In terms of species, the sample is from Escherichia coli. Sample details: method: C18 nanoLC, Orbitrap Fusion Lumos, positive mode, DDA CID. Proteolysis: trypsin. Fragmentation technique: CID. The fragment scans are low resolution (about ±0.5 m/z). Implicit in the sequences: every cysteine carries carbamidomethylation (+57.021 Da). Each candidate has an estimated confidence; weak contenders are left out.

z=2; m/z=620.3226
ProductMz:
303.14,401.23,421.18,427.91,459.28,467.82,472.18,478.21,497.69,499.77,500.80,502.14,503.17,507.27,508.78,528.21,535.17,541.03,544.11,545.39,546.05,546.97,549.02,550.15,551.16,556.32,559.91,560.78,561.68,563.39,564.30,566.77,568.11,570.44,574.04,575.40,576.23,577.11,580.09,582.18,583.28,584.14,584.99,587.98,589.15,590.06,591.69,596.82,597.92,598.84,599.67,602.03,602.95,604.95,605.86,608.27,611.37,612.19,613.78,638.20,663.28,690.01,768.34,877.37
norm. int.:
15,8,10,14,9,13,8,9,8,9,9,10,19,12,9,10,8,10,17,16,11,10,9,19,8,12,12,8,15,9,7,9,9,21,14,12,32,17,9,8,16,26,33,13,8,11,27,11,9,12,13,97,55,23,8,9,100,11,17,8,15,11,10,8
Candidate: SFQDVLEFVR
Est. probability: 0.98
Mods: none | Chemical formula: C57H86N14O17 | Calculated mass: 1238.6295 Da | Precursor error: +0.9 ppm | Explained intensity: 17% | Protein match: Pole-localizer protein TmaR (tmaR, P0A8M8) | Position in protein: 7-16 | Protein's organism: Escherichia coli
Annotated peaks:
- 421.18: y_3 +FVR
- 550.15: y_4 +E
- 663.28: y_5 +L
- 877.37: y_7 +DV
- 478.21: b_4
- 611.37: prec-H2O(2+)
- 551.16: y_4 isotope